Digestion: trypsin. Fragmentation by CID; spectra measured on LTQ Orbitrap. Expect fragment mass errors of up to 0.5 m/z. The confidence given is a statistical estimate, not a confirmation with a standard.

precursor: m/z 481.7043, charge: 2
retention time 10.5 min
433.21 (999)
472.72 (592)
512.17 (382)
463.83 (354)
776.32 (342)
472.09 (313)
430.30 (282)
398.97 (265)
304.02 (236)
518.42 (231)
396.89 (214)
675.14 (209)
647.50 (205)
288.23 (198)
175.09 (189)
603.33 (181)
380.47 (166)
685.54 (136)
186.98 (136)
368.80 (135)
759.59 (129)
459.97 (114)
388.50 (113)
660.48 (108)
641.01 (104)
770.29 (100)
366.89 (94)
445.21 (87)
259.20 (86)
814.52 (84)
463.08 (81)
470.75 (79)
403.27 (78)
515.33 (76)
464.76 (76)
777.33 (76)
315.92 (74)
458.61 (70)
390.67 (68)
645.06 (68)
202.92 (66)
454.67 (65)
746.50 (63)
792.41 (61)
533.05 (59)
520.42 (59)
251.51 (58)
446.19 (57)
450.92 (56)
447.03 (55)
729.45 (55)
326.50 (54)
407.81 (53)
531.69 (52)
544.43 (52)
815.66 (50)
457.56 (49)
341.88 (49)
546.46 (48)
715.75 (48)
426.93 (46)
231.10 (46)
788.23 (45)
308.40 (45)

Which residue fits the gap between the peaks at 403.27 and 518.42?
The spacing of 115.15 matches aspartate (D), whose residue mass is 115.03.

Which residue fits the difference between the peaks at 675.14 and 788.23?
The residue mass of leucine or isoleucine (L/I) is 113.08, which matches the gap of 113.09.

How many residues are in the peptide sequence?
Residue count: 8.

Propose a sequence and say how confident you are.
ADEEDDIR
Estimated confidence: 0.99

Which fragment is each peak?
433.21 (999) ?
472.72 (592) prec-H2O++
512.17 (382) ?
463.83 (354) ?
776.32 (342) y6
472.09 (313) ?
430.30 (282) ?
398.97 (265) ?
304.02 (236) ?
518.42 (231) y4
396.89 (214) ?
675.14 (209) b6
647.50 (205) y5
288.23 (198) y2
175.09 (189) y1
603.33 (181) ?
380.47 (166) ?
685.54 (136) ?
186.98 (136) b2
368.80 (135) ?
759.59 (129) ?
459.97 (114) ?
388.50 (113) ?
660.48 (108) ?
641.01 (104) ?
770.29 (100) b7-H2O
366.89 (94) ?
445.21 (87) b4
259.20 (86) ?
814.52 (84) ?
463.08 (81) ?
470.75 (79) ?
403.27 (78) y3
515.33 (76) ?
464.76 (76) ?
777.33 (76) y6 isotope
315.92 (74) ?
458.61 (70) ?
390.67 (68) ?
645.06 (68) ?
202.92 (66) ?
454.67 (65) ?
746.50 (63) ?
792.41 (61) ?
533.05 (59) ?
520.42 (59) ?
251.51 (58) ?
446.19 (57) ?
450.92 (56) ?
447.03 (55) ?
729.45 (55) ?
326.50 (54) ?
407.81 (53) ?
531.69 (52) ?
544.43 (52) ?
815.66 (50) ?
457.56 (49) ?
341.88 (49) ?
546.46 (48) ?
715.75 (48) ?
426.93 (46) ?
231.10 (46) ?
788.23 (45) b7
308.40 (45) ?

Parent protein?
Dihydroxyacetone kinase subunit DhaK (CPZ25_014550, A0A4P9CD33), residues 125 to 132.

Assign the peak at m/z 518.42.
m/z 518.42 is identified as y4, representing the last 4 residues (DDIR), charge 1+.